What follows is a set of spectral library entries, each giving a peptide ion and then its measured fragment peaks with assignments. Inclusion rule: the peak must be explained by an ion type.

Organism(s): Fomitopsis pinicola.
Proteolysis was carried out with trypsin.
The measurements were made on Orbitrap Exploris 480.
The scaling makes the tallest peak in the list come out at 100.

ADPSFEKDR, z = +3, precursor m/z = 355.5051
120.081   100 = F immonium
159.077   10 = a2
175.119   47 = y1
187.072   7 = b2
347.677   7 = y5++
391.195   6 = y6++
418.243   5 = y3
439.722   9 = y7++
547.285   7 = y4
694.350   7 = y5
781.378   18 = y6
Confidence: 99%